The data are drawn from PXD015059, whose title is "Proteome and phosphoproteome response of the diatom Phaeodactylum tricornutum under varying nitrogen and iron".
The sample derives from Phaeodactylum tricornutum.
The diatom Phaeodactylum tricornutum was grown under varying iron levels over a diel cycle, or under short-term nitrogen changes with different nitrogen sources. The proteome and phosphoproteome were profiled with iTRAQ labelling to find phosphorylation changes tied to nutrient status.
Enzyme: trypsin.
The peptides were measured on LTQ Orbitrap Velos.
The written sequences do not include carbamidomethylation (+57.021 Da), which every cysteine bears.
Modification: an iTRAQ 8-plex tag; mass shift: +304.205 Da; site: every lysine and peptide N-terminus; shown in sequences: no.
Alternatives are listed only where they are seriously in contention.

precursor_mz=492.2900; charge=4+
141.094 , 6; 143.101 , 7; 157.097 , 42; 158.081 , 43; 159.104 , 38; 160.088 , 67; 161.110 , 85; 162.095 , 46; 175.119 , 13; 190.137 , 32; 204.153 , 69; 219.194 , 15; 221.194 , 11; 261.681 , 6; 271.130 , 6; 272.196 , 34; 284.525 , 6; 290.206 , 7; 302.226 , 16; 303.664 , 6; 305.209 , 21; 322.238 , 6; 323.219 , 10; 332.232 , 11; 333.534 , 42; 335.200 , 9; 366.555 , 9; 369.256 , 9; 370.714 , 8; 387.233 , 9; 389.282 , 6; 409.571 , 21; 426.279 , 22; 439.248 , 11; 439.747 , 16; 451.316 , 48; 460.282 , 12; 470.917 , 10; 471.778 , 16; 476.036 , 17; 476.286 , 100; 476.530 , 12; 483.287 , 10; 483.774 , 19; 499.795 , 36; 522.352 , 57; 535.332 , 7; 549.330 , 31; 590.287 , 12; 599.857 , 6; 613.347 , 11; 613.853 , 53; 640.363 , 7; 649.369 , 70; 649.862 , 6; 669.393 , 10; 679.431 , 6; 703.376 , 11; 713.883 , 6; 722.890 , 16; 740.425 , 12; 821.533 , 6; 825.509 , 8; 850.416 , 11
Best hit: KNM[+15.9949]VEAM[+15.9949]AK
Estimated confidence: very strong
Chemical formula: C63[13C]21H148N21[15N]3O24S2; Monoisotopic mass: 1965.1155 Da; Explained intensity: 38%; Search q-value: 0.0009; Protein match: Phosphomannomutase (PTTT1_LOCUS18831, A0A8J9SUG9); Observed mass: 1965.131 Da; Stretches of unproven order: none
What each peak is:
451.316  y(1) +K
522.352  y(2) +A
261.681  y(2)++
669.393  y(3) +M[+15.9949]
335.200  y(3)++
740.425  y(4) +A
370.714  y(4)++
369.256  b(1)++ +K
426.279  b(2)++ +N
499.795  b(3)++ +M[+15.9949]
549.330  b(4)++ +V
613.853  b(5)++ +E
649.369  b(6)++ +A
722.890  b(7)++ +M[+15.9949]
640.363  b(6)-H2O++
713.883  b(7)-H2O++
476.286  prec-CH4SO++++
305.209  cleaved tag